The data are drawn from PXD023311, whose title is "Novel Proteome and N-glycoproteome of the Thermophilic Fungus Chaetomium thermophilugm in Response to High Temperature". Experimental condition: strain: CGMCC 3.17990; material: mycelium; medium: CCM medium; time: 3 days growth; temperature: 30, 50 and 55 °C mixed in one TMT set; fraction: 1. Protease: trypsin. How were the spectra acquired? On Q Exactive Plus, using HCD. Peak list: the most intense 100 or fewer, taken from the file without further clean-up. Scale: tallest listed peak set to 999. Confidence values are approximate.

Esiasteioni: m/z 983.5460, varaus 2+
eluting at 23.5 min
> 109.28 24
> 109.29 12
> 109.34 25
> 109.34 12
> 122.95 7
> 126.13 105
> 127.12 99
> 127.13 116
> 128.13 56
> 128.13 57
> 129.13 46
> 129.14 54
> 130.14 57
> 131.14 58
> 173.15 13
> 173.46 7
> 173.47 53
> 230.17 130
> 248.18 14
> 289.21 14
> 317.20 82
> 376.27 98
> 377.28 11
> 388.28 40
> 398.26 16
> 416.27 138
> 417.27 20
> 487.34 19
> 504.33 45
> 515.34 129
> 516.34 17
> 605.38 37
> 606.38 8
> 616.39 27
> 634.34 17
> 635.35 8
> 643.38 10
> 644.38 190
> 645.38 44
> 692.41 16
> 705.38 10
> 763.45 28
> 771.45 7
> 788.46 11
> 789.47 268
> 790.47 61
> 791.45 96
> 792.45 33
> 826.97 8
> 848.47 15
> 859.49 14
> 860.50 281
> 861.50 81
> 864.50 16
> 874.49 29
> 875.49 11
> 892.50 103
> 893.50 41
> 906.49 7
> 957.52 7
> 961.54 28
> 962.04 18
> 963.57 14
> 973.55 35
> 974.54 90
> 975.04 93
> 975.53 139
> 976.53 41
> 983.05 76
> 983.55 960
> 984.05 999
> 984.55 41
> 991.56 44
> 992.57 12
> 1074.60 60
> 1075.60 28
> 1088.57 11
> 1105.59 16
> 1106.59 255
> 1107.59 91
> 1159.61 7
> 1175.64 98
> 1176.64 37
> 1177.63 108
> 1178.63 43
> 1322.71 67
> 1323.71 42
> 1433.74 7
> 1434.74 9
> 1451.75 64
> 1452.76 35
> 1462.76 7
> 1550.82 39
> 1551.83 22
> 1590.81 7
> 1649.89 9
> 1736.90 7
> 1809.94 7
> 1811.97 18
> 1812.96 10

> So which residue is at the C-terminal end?
Lysine, written K.

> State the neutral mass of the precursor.
Evaluating 2 × (m/z − 1.00728) gives 1965.077 Da.

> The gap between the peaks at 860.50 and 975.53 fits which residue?
That is a gap of 115.03, so it matches aspartate (D) (residue mass 115.03).

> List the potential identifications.
[TMT6plex]-SVVEFTVDAPSTQK[TMT6plex] - firm, 99%

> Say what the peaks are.
  126.13 tag reporter
  127.12 tag reporter
  127.13 tag reporter
  128.13 tag reporter
  128.13 tag reporter
  129.13 tag reporter
  129.14 tag reporter
  130.14 tag reporter
  131.14 tag reporter
  230.17 tag ion
  289.21 a1
  317.20 b1
  376.27 y1
  377.28 y1 isotope
  388.28 a2
  398.26 b2-H2O
  416.27 b2
  417.27 b2 isotope
  487.34 a3
  504.33 y2
  515.34 b3
  516.34 b3 isotope
  605.38 y3
  606.38 y3 isotope
  616.39 a4
  644.38 b4
  645.38 b4 isotope
  692.41 y4
  763.45 a5
  771.45 y5-H2O
  789.47 y5
  790.47 y5 isotope
  791.45 b5
  792.45 b5 isotope
  860.50 y6
  861.50 y6 isotope
  864.50 a6
  874.49 b6-H2O
  875.49 b6-H2O isotope
  892.50 b6
  893.50 b6 isotope
  957.52 y7-H2O
  963.57 a7
  973.55 b7-H2O
  974.54 p-H2O 2+
  975.04 p-H2O 2+ isotope
  975.53 y7
  976.53 y7 isotope
  983.55 p 2+
  984.05 p 2+ isotope
  984.55 p 2+ 2nd isotope
  991.56 b7
  992.57 b7 isotope
  1074.60 y8
  1075.60 y8 isotope
  1088.57 b8-H2O
  1106.59 b8
  1107.59 b8 isotope
  1175.64 y9
  1176.64 y9 isotope
  1177.63 b9
  1178.63 b9 isotope
  1322.71 y10
  1323.71 y10 isotope
  1433.74 y11-H2O
  1434.74 y11-H2O isotope
  1451.75 y11
  1452.76 y11 isotope
  1462.76 b12
  1550.82 y12
  1551.83 y12 isotope
  1590.81 b13
  1649.89 y13

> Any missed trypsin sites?
No missed cleavages.